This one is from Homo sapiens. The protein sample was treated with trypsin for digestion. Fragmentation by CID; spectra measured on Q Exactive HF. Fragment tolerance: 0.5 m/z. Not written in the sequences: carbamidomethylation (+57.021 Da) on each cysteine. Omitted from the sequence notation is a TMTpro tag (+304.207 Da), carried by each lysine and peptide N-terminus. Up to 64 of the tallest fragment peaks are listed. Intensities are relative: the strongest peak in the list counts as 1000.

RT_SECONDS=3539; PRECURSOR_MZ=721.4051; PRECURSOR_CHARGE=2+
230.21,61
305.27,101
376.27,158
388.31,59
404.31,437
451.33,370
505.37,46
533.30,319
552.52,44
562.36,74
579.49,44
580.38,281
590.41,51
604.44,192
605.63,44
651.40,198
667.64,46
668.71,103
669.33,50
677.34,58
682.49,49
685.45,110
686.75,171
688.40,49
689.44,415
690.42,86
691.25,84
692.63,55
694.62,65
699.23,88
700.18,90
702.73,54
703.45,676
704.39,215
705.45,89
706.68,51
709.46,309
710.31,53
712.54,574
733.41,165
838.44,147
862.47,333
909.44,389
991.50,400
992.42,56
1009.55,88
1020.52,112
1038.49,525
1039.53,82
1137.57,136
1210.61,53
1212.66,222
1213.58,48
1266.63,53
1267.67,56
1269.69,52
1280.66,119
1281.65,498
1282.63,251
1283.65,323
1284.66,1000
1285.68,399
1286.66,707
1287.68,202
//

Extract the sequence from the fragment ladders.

The 2+ precursor ion, m/z 721.4051, has neutral mass 1440.796 Da.

y series from the C-terminal end, starting value H2O + H+ (19.018):
y1 451.33: +432.31 = K(+304.21)
y2 580.38: +129.05 = E
y3 709.46: +129.08 = E
y4 838.44: +128.98 = E
y5 909.44: +71.00 = A
y6 1038.49: +129.05 = E
From the last y ion up to MH+: 403.31 = V with the terminal +304.21

b-ion series, N-terminus onward, starting at 1.007 (a proton):
b1 404.31: +403.30 = V with the terminal +304.21
b2 533.30: +128.99 = E
b3 604.44: +71.14 = A
b4 733.41: +128.97 = E
b5 862.47: +129.06 = E
b6 991.50: +129.03 = E
How far from the last b ion to MH+ minus water? 432.29 = K(+304.21)

matched_peptide = VEAEEEK; calculated_mass = 1440.796 Da.

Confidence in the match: almost certain, 99%
Peaks accounted for: 376.27: a1, 404.31: b1, 451.33: y1, 505.37: a2, 533.30: b2, 562.36: y2-H2O, 580.38: y2, 604.44: b3, 605.63: b3 13C, 709.46: y3, 710.31: y3 13C, 712.54: precursor-H2O²⁺, 733.41: b4, 838.44: y4, 862.47: b5, 909.44: y5, 991.50: b6, 992.42: b6 13C, 1020.52: y6-H2O, 1038.49: y6, 1039.53: y6 13C